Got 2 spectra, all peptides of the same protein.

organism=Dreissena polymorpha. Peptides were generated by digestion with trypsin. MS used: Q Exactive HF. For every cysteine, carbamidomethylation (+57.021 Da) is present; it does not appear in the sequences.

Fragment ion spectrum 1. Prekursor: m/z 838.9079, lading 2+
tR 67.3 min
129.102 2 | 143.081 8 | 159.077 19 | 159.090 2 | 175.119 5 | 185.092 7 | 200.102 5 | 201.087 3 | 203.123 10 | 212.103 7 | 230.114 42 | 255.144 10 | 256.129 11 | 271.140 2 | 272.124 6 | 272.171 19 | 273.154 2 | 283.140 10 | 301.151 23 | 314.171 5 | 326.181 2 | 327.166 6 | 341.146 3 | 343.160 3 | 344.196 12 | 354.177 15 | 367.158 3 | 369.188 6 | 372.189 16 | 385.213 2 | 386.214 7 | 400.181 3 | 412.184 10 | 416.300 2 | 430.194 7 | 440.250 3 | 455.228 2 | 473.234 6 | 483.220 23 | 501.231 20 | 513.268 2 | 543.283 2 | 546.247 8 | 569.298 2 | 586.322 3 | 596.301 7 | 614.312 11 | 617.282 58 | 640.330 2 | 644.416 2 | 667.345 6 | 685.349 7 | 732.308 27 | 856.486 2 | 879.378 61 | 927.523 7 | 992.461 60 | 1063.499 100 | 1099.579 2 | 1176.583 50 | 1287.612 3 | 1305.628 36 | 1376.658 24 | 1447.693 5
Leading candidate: TGAAAEIALFDACNPR, probability 0.99
Fragment assignments:
mz,ion
143.081,internal AA
159.077,b2
175.119,y1
200.102,internal GAA
201.087,internal AE
212.103,b3-18
230.114,b3
255.144,y2-17
271.140,internal GAAA
272.124,internal AAE
272.171,y2
273.154,a4
283.140,b4-18
301.151,b4
314.171,internal AEI
343.160,internal AAAE
344.196,a5
354.177,b5-18
369.188,y3-17
372.189,b5
386.214,y3
473.234,a6
483.220,b6-18
501.231,b6
546.247,y4
586.322,a7
596.301,b7-18
614.312,b7
617.282,y5
667.345,b8-18
685.349,b8
732.308,y6
879.378,y7
992.461,y8
1063.499,y9
1176.583,y10
1287.612,y11-18
1305.628,y11
1376.658,y12
1447.693,y13

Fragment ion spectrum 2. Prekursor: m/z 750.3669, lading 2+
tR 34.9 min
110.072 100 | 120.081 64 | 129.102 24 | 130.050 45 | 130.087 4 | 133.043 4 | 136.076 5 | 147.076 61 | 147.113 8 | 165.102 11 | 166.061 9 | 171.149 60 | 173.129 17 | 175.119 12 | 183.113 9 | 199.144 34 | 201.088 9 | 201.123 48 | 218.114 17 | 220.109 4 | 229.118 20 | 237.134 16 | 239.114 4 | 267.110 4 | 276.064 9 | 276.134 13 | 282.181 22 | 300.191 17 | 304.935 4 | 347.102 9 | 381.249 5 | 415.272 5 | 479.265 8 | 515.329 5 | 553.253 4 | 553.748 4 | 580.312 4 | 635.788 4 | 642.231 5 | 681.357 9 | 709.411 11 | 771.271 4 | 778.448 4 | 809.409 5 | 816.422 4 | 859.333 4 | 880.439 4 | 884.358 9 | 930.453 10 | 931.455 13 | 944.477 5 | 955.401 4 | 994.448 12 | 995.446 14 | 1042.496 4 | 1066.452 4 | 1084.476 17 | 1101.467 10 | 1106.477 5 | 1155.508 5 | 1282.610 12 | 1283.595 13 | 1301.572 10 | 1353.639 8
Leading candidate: VVTVIEHTQCDAQ, probability 0.90
Fragment assignments:
mz,ion
110.072,imm. H
130.050,y1-17
133.043,imm. C(cam)
147.076,y1
171.149,a2
173.129,internal VT-28
183.113,internal VT-18
199.144,b2
201.088,y2-17
201.123,internal VT
218.114,y2
239.114,internal HT
267.110,internal EH
276.064,internal CD
282.181,b3-18
300.191,b3
347.102,internal CDA
381.249,b4-18
479.265,internal VIEH
778.448,b7
859.333,y7
1101.467,y9
1282.610,b11
1301.572,y11
1353.639,b12

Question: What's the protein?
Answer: Platelet-derived growth factor (PDGF) family profile domain-containing protein (DPMN_116218, A0A9D4QTC7).

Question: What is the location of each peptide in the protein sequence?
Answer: TGAAAEIALFDACNPR (69-84), VVTVIEHTQCDAQ (153-165).

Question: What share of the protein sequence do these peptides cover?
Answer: Covered: 29 of 363 residues = 8%.